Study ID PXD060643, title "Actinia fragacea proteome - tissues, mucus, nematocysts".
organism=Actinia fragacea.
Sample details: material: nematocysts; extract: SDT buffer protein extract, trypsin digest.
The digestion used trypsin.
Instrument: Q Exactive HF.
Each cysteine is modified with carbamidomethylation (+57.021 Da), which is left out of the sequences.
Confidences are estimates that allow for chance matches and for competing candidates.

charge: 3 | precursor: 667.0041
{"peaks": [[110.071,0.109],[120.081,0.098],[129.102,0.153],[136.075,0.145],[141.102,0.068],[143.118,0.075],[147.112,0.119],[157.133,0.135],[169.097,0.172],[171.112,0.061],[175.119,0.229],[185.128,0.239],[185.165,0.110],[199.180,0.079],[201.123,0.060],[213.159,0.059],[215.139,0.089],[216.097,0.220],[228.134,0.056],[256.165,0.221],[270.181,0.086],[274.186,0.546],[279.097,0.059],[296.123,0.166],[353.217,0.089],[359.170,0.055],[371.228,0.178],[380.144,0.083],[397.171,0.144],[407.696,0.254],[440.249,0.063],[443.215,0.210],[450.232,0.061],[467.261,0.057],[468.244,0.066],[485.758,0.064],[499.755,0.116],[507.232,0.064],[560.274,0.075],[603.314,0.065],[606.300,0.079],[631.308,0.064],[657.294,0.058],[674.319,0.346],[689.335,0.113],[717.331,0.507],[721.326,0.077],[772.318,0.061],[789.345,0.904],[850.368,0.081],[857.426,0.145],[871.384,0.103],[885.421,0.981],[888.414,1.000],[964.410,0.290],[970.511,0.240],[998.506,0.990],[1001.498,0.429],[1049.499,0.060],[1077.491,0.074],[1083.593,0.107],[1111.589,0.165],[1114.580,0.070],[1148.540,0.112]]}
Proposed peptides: {"RPMSSSAPAIIVDNNGDVR": "99%"}
Mods: none | Formula: C82H139N27O29S | Bond coverage: 10 of 18 | Source protein: Glutathione hydrolase 1 proenzyme-like (LOC116287880, A0A6P8H4U7) | Measured neutral mass: 1997.990 Da | Order taken from the database: R1-A7, N15-D17
What each peak is: 888.414 -> y(8), 998.506 -> b(10), 885.421 -> b(9), 789.345 -> y(7), 274.186 -> y(2), 717.331 -> b(7), 1001.498 -> y(9), 674.319 -> y(6), 407.696 -> b(8)^2, 970.511 -> a(10), 185.128 -> int. AI, 175.119 -> y(1), 443.215 -> b(9)^2, 169.097 -> int. AP, 1111.589 -> b(11), 857.426 -> a(9), 157.133 -> int. AI-CO, 499.755 -> b(10)^2, 689.335 -> a(7), 185.165 -> int. IV-CO, 1083.593 -> a(11), 871.384 -> y(8)-NH3, 353.217 -> int. APAI, 560.274 -> y(5), 1114.580 -> y(10), 141.102 -> int. AP-CO, 772.318 -> y(7)-NH3, 213.159 -> int. IV, 657.294 -> y(6)-NH3, 359.170 -> b(7)^2